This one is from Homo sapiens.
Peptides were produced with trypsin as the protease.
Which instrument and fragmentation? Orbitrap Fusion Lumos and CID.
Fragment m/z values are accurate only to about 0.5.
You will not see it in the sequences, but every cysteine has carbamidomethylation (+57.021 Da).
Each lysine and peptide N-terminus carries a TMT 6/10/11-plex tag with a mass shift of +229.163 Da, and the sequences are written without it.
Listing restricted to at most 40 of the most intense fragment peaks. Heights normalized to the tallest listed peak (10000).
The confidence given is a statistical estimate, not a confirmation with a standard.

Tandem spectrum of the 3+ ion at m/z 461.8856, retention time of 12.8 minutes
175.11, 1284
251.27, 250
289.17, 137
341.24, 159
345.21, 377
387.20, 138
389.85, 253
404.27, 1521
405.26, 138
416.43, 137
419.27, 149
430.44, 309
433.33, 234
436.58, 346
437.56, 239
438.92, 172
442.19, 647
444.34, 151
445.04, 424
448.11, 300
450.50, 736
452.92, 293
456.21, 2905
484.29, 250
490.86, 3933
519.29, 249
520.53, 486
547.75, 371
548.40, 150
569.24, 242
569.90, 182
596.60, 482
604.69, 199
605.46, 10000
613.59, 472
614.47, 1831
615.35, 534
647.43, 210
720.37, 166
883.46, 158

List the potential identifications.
{"DRYNSDNDR": "99%"}

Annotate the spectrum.
175.11 -> y1, 345.21 -> b1, 389.85 -> b4++, 404.27 -> y3, 405.26 -> y3 isotope, 442.19 -> y7++, 456.21 -> prec-H2O+++, 484.29 -> b2-NH3, 490.86 -> b6++, 519.29 -> y4, 520.53 -> y8++, 547.75 -> b7++, 605.46 -> b8++, 647.43 -> b3-NH3, 720.37 -> y6, 883.46 -> y7

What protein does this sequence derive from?
RNA-binding protein 15 (RBM15, Q96T37), residues 682 to 690.